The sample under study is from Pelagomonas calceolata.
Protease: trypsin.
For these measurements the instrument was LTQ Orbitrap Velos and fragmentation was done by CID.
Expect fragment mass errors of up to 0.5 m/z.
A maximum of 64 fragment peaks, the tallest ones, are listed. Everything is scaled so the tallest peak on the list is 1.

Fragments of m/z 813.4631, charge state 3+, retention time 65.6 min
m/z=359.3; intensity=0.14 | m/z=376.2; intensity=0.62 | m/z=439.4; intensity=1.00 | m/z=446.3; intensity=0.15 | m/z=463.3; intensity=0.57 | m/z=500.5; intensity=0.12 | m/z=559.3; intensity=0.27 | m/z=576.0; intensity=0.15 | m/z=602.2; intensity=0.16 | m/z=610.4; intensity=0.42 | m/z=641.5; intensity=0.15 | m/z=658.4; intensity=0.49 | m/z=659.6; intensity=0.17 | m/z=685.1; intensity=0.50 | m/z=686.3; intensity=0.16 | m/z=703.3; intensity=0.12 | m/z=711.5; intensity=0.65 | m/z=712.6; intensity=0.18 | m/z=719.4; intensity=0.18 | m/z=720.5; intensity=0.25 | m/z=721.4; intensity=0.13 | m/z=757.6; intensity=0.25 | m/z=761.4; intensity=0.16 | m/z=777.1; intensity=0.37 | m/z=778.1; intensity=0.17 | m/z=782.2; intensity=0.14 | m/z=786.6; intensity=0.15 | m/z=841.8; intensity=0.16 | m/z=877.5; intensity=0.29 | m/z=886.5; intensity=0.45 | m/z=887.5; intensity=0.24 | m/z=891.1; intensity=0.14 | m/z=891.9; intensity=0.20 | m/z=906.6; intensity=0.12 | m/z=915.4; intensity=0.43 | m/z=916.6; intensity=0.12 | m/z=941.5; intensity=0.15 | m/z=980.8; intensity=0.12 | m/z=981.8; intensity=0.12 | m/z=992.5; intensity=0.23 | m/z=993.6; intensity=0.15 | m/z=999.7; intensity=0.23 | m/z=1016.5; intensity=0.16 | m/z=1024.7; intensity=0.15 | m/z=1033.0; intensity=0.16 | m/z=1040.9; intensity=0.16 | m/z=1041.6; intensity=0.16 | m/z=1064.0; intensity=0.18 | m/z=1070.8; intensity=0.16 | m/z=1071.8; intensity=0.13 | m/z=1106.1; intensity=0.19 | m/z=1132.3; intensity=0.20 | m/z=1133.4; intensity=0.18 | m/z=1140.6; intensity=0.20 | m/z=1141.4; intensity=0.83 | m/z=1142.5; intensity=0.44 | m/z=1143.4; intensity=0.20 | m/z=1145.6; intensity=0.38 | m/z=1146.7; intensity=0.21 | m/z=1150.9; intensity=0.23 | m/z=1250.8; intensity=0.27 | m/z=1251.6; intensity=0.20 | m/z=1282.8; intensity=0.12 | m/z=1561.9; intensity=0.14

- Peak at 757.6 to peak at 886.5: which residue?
  The match is glutamate (E): gap 128.9, residue mass 129.0.

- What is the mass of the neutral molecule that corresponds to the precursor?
  The neutral mass is 2437.367 Da, from (m/z − 1.00728) × 3.

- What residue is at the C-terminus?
  K, lysine.

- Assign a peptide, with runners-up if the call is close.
  [TMT6plex]-ESLVVELASMSADSGK[TMT6plex]K[TMT6plex] 99%

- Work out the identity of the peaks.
  376.2 y(1) | 877.5 y(4) | 439.4 y(4)²⁺ | 992.5 y(5) | 1150.9 y(7) | 576.0 y(7)²⁺ | 641.5 y(8)²⁺ | 685.1 y(9)²⁺ | 720.5 y(10)²⁺ | 777.1 y(11)²⁺ | 841.8 y(12)²⁺ | 891.1 y(13)²⁺ | 1040.9 y(16)²⁺ | 359.3 b(1) | 446.3 b(2) | 559.3 b(3) | 658.4 b(4) | 757.6 b(5) | 886.5 b(6) | 999.7 b(7) | 1070.8 b(8) | 1561.9 b(13) | 711.5 y(10)-H2O²⁺ | 659.6 b(4)+i | 887.5 b(6)+i | 993.6 y(5)+i | 1071.8 b(8)+i

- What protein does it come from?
  Uncharacterized protein (PCAL00307_LOCUS2685, A0A7S4E374), residues 105 to 121.